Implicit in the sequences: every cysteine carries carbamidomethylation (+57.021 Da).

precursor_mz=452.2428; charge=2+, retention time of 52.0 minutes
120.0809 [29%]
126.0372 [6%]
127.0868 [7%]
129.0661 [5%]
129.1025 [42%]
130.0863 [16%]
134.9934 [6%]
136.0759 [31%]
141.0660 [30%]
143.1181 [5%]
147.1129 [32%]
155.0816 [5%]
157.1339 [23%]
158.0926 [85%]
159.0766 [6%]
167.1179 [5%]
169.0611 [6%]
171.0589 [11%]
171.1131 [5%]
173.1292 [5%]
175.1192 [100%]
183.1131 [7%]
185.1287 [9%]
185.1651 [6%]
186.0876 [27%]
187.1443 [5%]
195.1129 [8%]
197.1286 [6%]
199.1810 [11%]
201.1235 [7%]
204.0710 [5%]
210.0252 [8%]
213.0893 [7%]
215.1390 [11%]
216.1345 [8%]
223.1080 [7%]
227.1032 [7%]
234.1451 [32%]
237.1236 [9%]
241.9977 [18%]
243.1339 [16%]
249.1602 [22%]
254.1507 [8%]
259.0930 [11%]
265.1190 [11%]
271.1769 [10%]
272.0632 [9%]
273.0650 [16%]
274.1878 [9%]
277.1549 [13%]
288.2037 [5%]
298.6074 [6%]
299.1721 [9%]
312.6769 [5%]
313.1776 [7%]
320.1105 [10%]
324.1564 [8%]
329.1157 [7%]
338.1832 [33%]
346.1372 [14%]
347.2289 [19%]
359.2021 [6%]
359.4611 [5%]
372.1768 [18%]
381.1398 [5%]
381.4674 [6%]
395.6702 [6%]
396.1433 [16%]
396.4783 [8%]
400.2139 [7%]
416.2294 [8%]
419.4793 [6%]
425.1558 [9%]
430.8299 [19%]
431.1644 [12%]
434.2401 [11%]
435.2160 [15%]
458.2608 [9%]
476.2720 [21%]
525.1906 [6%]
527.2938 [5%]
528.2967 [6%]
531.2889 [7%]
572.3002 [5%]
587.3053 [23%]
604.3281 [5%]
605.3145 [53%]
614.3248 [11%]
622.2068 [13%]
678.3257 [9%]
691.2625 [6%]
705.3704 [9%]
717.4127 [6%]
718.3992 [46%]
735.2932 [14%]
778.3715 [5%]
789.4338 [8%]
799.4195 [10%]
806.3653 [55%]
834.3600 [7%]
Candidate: NALEELSK [secure, 99%]
Theoretical neutral mass: 902.4709 Da; Bonds covered: 7 of 7; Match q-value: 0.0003; Protein: 1-phosphatidylinositol 3-phosphate 5-kinase (PIKFYVE, Q9Y2I7); Measured neutral mass: 902.471 Da
Annotation: 129.1025 is y1-H2O | 130.0863 is y1-NH3 | 147.1129 is y1 | 158.0926 is a2 | 169.0611 is b2-NH3 | 186.0876 is b2 | 216.1345 is y2-H2O | 234.1451 is y2 | 271.1769 is a3 | 299.1721 is b3 | 347.2289 is y3 | 372.1768 is int LEE | 458.2608 is y4-H2O | 476.2720 is y4 | 587.3053 is y5-H2O | 605.3145 is y5 | 718.3992 is y6 | 789.4338 is y7

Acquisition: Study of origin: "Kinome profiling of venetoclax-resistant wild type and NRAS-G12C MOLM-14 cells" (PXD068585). The sample derives from Homo sapiens. Experimental condition: strain: MOLM-14; material: cells; genotype: NRAS G12C; extract: multiplexed kinase inhibitor bead enrichment. Enzyme: trypsin. Instrument and fragmentation method: Q Exactive HF, HCD.